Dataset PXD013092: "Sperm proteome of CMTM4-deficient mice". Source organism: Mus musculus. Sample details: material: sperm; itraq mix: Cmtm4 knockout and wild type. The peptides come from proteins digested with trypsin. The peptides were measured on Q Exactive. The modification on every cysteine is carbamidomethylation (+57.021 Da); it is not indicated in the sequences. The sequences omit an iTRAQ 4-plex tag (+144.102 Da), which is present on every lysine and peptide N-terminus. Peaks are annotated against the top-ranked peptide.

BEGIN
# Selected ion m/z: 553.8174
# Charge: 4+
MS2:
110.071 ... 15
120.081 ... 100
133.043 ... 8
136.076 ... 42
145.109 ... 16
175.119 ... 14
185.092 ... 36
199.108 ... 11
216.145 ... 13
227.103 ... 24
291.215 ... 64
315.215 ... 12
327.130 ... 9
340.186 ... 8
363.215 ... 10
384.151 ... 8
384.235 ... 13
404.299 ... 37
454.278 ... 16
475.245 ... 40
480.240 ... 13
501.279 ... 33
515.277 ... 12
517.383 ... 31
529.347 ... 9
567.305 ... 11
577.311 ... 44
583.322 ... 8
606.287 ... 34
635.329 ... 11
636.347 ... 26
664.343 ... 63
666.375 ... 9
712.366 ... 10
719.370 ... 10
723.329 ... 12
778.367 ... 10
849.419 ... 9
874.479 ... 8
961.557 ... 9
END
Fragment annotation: 136.076 [imm Y], 145.109 [tag ion], 291.215 [y1], 327.130 [int(PND)], 340.186 [int(IPE)], 384.151 [int(GPND)], 404.299 [y2], 501.279 [b3], 517.383 [y3], 636.347 [a4], 664.343 [b4], 874.479 [b6]
Peptide: LENYPIPELGPNDVLLK, 90%
Calculated monoisotopic mass: 2211.2395 Da; Mass error: +0.5 ppm; From protein: Sorbitol dehydrogenase (Sord, Q64442); Residues: 22-38; Residues the ladder does not order: L1-N3, P5-I6, P7-V14